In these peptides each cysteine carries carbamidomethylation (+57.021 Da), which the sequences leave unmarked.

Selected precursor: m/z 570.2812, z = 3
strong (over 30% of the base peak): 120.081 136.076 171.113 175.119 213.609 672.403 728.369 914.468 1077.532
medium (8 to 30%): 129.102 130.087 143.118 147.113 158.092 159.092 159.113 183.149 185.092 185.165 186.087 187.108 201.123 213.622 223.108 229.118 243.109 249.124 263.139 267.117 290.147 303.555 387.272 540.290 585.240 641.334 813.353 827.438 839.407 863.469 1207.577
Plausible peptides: {"LGANFEYSVSTLHDR": "almost certain"}
Modified residues: none
Calculated monoisotopic mass: 1707.8216 Da
Error: +0.1 ppm
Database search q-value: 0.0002
Stretches of unproven order: L1-G2, A3-E6, L12-H13
Matched peaks: 120.081 -> immonium F; 136.076 -> immonium Y; 175.119 -> y1; 728.369 -> y6; 171.113 -> b2; 914.468 -> y8; 1077.532 -> y9; 143.118 -> a2; 186.087 -> internal AN; 159.113 -> internal SV-CO; 827.438 -> y7; 187.108 -> internal SV; 641.334 -> y5; 290.147 -> y2; 158.092 -> y1-NH3; 540.290 -> y4; 243.109 -> internal GAN

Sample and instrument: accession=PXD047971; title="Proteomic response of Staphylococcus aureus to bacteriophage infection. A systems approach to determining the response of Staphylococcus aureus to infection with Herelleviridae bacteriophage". Sample origin: Staphylococcus aureus. Recorded for this sample: strain: SA191REV (sequence type 239); material: cells; medium: LB. Peptides were generated by digestion with trypsin. The mass spectrometer was Q Exactive HF.